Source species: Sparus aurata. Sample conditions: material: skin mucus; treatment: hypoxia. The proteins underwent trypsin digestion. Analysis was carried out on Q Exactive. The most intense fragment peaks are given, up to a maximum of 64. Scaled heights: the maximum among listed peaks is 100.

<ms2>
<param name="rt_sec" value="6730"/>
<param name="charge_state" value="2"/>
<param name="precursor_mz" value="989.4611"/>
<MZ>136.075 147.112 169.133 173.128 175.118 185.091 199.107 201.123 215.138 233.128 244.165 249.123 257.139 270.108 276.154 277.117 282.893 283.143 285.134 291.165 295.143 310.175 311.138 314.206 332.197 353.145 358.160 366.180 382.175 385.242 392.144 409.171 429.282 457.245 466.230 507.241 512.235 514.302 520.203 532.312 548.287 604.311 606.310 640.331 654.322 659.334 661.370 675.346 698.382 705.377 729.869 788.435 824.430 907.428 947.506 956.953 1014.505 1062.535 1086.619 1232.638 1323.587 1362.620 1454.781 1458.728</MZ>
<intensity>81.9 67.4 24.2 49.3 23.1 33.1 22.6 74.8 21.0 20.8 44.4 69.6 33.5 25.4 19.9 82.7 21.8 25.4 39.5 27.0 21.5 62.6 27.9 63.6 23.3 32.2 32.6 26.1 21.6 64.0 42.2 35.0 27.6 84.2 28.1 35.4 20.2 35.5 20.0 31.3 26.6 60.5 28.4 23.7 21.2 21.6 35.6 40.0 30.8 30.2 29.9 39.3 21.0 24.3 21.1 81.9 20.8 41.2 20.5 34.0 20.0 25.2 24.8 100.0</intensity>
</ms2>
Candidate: FEDQPEGIDLEVVTDSGK - fairly high
Elemental formula: C85H132N20O34
Monoisotopic mass: 1976.9215 Da
Precursor error: -7.0 ppm
Cleavages seen: 11 of 17
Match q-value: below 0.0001
Protein match: Transcription elongation factor SPT5 (SUPT5H, A0A671TUX4)
Residues: 397-414
Observed mass: 1976.908 Da
Ion assignments: {"y1": 147.112, "a2": 249.123, "b2": 277.117, "y3": 291.165, "int. DLE": 358.160, "b3": 392.144, "y5": 507.241, "int. PEGID": 512.235, "b4": 520.203, "y6": 606.310, "y7": 705.377, "y14^2": 729.869, "y17-17^2": 907.428, "y9": 947.506, "y10": 1062.535, "y12": 1232.638, "y14": 1458.728}